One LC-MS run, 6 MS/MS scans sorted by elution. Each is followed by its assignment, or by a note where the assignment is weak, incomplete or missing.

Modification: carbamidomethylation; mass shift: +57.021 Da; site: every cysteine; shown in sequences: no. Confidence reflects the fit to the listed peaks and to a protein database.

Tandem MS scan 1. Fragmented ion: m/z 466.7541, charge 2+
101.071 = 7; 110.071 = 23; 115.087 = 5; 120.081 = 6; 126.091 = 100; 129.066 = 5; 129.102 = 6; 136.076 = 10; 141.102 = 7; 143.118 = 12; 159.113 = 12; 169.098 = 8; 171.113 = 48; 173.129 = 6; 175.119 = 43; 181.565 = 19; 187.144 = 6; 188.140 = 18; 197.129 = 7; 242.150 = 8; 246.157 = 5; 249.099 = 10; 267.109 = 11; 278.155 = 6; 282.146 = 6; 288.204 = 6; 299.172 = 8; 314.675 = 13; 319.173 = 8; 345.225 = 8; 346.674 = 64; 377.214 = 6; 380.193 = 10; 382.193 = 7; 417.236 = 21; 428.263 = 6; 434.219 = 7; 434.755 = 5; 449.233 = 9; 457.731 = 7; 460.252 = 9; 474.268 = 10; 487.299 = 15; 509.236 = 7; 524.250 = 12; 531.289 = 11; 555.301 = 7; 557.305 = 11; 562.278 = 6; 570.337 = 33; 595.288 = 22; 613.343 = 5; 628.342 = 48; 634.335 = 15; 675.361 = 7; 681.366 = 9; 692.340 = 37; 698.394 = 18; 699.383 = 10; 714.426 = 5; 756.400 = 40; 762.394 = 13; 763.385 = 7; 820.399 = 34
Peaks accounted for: y1 175.12, y2 288.20, y4 487.30, y5 634.34, y6 762.39, b2 299.17, y5-CH4SO 570.34, y6-CH4SO 698.39, b2-NH3 282.15, a1 143.12, precursor-CH4SO++ 434.76, imm(Q) 101.07, imm(K(ac)-NH3) 126.09
Candidates:
#1 K(ac)QM(ox)AQIR (leaning, 80%)
#2 (ac)-KQM(ox)AQIR (doubtful, 10%)
Species: Saccharomyces cerevisiae
Observed mass: 931.494 Da

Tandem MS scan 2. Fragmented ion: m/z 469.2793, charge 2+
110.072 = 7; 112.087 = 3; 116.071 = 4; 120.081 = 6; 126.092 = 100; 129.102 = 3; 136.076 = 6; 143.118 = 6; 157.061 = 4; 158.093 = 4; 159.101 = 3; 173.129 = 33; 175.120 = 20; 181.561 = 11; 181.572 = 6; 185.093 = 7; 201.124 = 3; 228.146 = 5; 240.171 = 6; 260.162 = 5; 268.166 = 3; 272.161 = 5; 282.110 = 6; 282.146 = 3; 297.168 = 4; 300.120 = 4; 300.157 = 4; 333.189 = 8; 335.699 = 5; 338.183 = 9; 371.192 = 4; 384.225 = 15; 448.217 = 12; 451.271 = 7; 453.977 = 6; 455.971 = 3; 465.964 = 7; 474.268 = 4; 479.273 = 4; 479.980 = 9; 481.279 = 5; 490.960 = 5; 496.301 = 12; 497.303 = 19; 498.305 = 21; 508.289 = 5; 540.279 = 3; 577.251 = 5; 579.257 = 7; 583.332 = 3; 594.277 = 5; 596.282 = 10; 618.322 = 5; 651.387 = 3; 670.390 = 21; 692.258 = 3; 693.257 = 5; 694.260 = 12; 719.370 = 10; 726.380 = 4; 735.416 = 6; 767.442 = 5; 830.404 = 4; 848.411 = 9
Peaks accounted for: y1 175.12, y4 474.27, y6 670.39, y6++ 335.70, y7 767.44, y7++ 384.23, b2 268.17, y1-NH3 158.09, a1 143.12, a2 240.17, imm(R-NH3) 112.09, imm(K(ac)-NH3) 126.09
Candidates:
#1 K(ac)PPVTTPR (fairly confident, 95%)
PTMs: acetylation on K1
Molecular formula: C42H72N12O12
Monoisotopic mass: 936.5393 Da
Species: Saccharomyces cerevisiae
Observed mass: 936.544 Da
Stretches of unproven order: P3-V4, T5-P7

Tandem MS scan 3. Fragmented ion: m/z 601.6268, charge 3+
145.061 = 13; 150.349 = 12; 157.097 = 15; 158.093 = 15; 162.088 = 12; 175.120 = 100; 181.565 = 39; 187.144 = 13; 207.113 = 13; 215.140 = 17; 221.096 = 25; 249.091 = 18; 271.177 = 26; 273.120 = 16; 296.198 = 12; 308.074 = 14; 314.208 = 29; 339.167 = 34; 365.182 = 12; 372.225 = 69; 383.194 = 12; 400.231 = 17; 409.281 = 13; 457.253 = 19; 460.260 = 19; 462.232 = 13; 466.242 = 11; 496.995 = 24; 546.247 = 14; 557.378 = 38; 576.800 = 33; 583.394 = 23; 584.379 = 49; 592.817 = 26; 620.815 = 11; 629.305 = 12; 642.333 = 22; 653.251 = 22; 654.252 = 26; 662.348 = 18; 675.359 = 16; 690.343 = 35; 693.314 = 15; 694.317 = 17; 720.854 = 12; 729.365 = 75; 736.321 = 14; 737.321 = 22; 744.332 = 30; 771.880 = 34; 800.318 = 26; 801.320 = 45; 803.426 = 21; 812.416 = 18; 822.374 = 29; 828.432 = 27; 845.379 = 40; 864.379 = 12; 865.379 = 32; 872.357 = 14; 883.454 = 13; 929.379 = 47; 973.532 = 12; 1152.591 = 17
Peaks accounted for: y1 175.12, y3 400.23, y5 675.36, y6 812.42, y7 883.45, y10 1152.59, y10++ 576.80, y13++ 720.85, y1-NH3 158.09, b13-H2O++ 693.31, a2 207.11
Candidates:
#1 YAQNSSPTAAHFQPQR (fairly confident, 90%)
PTMs: none
Molecular formula: C78H115N25O25
Monoisotopic mass: 1801.8496 Da
Species: Saccharomyces cerevisiae
Observed mass: 1801.859 Da
Stretches of unproven order: Y1-Q3, N4-S6, P7-A9, F12-Q13, P14-Q15

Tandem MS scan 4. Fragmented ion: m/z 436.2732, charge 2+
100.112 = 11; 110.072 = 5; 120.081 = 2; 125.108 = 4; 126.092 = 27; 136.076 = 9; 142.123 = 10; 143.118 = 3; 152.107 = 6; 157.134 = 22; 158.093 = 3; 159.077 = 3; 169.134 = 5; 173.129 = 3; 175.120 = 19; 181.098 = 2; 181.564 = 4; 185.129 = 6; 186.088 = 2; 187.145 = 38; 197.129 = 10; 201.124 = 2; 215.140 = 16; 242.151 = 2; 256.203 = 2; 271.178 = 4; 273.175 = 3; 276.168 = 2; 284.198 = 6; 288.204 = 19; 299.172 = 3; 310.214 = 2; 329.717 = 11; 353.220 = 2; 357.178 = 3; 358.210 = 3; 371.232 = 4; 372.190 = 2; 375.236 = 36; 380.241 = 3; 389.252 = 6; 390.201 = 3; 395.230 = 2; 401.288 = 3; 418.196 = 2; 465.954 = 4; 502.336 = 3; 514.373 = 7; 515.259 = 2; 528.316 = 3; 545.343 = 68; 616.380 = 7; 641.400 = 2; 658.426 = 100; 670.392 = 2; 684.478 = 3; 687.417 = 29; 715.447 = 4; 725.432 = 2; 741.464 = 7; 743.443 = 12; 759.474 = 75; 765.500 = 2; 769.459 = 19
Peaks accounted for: y1 175.12, y2 276.17, y3 389.25, y4 502.34, y5 616.38, y6 687.42, b2 185.13, y1-NH3 158.09, y6-NH3 670.39, a2 157.13
Candidates:
#1 AIANILTR (fairly confident, 90%)
PTMs: none
Molecular formula: C38H70N12O11
Monoisotopic mass: 870.5287 Da
Species: Saccharomyces cerevisiae
Observed mass: 870.532 Da
Stretches of unproven order: A1-I2

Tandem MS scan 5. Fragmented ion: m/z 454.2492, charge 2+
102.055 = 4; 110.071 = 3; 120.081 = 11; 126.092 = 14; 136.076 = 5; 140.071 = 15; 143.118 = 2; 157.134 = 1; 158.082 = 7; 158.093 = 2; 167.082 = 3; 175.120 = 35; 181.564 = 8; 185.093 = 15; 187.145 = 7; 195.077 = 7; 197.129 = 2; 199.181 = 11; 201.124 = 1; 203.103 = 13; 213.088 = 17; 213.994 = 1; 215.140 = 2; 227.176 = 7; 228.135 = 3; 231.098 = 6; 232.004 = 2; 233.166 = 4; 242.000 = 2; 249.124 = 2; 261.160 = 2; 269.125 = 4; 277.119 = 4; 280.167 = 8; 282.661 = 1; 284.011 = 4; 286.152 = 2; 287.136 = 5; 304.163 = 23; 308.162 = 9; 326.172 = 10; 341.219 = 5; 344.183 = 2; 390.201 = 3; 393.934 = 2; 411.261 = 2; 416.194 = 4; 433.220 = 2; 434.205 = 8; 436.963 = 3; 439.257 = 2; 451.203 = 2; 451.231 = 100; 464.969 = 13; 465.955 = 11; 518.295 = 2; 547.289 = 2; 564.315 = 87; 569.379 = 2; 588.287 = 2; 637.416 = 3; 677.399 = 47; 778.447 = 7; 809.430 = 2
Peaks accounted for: y1 175.12, y2 304.16, y3 451.23, y4 564.32, y4++ 282.66, y5 677.40, y6 778.45, b2 231.10, b3 344.18, y1-NH3 158.09, y2-H2O 286.15, y2-NH3 287.14, y3-H2O 433.22, y3-NH3 434.21, y4-NH3 547.29, b2-H2O 213.09, b3-H2O 326.17, b4-H2O 439.26, a1 102.06, a2 203.10, internal-TL-CO 187.15, internal-TL-H2O 197.13, internal-LL-CO 199.18, internal-TL 215.14, internal-LL 227.18, internal-LF-CO 233.17, internal-FE-CO 249.12, internal-LF 261.16, internal-FE 277.12, internal-LFE 390.20, imm(F) 120.08
Candidates:
#1 ETLLFER (confident, 99%)
PTMs: none
Molecular formula: C41H66N10O13
Monoisotopic mass: 906.4811 Da
Species: Saccharomyces cerevisiae
Observed mass: 906.484 Da
Stretches of unproven order: none

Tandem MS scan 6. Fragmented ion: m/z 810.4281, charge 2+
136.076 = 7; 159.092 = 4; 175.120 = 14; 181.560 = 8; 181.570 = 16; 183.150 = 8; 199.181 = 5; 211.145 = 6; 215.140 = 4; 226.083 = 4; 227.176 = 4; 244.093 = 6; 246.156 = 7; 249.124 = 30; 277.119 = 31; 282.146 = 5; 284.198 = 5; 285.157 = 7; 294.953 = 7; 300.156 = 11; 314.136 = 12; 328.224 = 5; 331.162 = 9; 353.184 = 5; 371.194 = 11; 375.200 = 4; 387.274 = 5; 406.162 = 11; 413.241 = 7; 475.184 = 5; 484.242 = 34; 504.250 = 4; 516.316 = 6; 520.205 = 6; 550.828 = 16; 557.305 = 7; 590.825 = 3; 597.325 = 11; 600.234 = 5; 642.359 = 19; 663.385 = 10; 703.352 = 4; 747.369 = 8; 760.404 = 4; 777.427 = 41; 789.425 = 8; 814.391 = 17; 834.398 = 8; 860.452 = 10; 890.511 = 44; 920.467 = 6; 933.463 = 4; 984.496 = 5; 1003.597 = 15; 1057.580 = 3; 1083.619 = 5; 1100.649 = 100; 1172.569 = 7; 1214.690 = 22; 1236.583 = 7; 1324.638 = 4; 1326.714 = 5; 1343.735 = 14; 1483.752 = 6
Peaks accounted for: y1 175.12, y3 387.27, y4 516.32, y5 663.39, y6 777.43, y7 890.51, y8 1003.60, y9 1100.65, y9++ 550.83, y10 1214.69, y11 1343.74, b2 277.12, b3 406.16, b4 520.21, y6-NH3 760.40, y9-NH3 1083.62, y11-NH3 1326.71, b5-NH3 600.23, a2 249.12, internal-PI-CO 183.15, internal-II-CO 199.18, internal-PI 211.15, internal-EN-H2O 226.08, internal-II 227.18, internal-EN 244.09, internal-INFE 504.25
Candidates:
#1 FEENPIINFEIVR (confident, 99%)
PTMs: none
Molecular formula: C75H114N18O22
Monoisotopic mass: 1618.8355 Da
Species: Saccharomyces cerevisiae
Observed mass: 1618.842 Da
Stretches of unproven order: F1-E2, I11-V12

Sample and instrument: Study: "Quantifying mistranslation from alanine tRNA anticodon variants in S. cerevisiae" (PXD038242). The sample analysed here came from Saccharomyces cerevisiae. Experimental condition: material: cells; medium: medium lacking leucine and uracil. Cleaved with trypsin. MS/MS on Orbitrap Eclipse, fragmentation by HCD.